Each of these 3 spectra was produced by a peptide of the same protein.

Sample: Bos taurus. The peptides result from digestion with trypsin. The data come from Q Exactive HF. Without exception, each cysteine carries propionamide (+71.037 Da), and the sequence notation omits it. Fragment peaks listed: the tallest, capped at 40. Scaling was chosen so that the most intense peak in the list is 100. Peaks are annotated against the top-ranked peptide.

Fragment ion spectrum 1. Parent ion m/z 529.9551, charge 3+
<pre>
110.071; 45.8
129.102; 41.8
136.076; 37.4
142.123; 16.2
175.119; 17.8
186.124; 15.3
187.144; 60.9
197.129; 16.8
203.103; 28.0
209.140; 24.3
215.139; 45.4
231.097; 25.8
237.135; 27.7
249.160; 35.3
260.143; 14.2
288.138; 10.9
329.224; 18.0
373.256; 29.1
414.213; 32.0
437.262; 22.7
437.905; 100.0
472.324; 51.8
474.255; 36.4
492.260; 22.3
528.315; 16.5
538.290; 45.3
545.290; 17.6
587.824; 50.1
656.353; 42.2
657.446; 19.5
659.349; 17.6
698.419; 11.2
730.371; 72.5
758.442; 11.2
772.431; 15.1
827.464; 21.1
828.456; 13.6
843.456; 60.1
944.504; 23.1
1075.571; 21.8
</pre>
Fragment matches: 175.119 = y1+ | 373.256 = y3+ | 472.324 = y4+ | 657.446 = y6+ | 329.224 = y6++ | 437.262 = y8++ | 1075.571 = y10+ | 538.290 = y10++ | 587.824 = y11++ | 656.353 = y12++ | 437.905 = y12+++ | 492.260 = y13+++ | 414.213 = b3+ | 249.160 = a2+ | 110.071 = imm. H | 136.076 = imm. Y
Suggested sequence: LYHVSDSEGKVVVR, probability 99%
Further peaks fit a co-eluting peptide: ITIGQAPTEK (2+, m/z 529.30): 215.139 = b2+ | 474.255 = y4+ | 545.290 = y5+ | 730.371 = y7+ | 843.456 = y8+ | 944.504 = y9+

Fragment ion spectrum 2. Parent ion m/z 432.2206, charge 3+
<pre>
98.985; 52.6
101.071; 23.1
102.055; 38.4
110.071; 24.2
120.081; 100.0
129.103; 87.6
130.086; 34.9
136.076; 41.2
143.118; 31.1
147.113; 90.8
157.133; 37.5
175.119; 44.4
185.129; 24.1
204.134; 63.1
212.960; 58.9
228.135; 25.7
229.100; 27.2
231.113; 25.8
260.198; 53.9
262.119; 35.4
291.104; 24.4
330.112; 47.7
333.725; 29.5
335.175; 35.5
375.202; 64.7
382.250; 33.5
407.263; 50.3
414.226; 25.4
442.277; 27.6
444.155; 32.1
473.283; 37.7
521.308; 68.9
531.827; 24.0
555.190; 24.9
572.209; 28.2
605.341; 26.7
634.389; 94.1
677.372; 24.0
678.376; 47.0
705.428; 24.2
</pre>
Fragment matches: 147.113 = y1+ | 260.198 = y2+ | 407.263 = y3+ | 204.134 = y3++ | 521.308 = y4+ | 634.389 = y5+ | 705.428 = y6+ | 129.103 = y1-H2O+ | 130.086 = y1-NH3+ | 330.112 = b3-H2O+ | 444.155 = b4-H2O+ | 572.209 = b5-H2O+ | 102.055 = a1+ | 157.133 = AL-CO internal | 185.129 = AL internal | 228.135 = LN internal | 262.119 = NF internal | 375.202 = LNF internal | 101.071 = imm. Q | 120.081 = imm. F
Suggested sequence: EAM(ox)NQALNFIK, probability 99%

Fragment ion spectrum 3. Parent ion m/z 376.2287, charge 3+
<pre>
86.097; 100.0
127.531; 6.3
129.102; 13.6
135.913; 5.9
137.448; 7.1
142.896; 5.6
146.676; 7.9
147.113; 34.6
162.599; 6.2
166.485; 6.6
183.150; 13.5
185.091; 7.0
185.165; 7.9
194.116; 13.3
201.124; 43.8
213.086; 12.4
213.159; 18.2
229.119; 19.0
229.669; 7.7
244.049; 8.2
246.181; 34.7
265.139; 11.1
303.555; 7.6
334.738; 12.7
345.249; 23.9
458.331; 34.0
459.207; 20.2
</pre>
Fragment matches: 147.113 = y1+ | 246.181 = y2+ | 345.249 = y3+ | 458.331 = y4+ | 229.669 = y4++ | 334.738 = y6++ | 229.119 = b2+ | 459.207 = b4+ | 129.102 = y1-H2O+ | 201.124 = a2+ | 185.165 = IV-CO internal | 213.159 = IV internal | 86.097 = imm. L/I
Suggested sequence: DLETPIIVVK, probability 99%

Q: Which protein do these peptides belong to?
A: Villin-1 (VIL1, Q3SZP7).

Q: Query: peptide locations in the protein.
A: LYHVSDSEGKVVVR (255-268), EAMNQALNFIK (310-320), DLETPIIVVK (690-699).

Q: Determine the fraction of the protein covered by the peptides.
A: 4% (35 of 827 residues).